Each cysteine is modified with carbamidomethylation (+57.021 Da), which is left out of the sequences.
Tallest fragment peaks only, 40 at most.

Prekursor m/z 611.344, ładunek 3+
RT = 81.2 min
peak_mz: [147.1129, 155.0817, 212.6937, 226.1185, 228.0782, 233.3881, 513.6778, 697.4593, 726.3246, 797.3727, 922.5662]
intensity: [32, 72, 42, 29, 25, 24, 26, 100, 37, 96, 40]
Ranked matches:
1) KVSVIGLPGALAASEYEK [90%]
Calculated monoisotopic mass: 1831.0091 Da; Cleavages seen: 5 of 17; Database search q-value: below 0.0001; Observed mass: 1831.010 Da; Residues whose order the peaks leave open: K1-L7, P8-A10, A13-E17
Peak assignments:
697.4593,b_7+
797.3727,y_7+
155.0817,int(PG)
922.5662,b_10+
726.3246,y_6+
147.1129,y_1+
226.1185,int(PGA)

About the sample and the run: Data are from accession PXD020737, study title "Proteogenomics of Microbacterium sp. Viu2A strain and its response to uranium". Species: Microbacterium sp. The sample: strain: Viu2A. Proteins were cut into peptides with trypsin. Recorded on Q Exactive HF.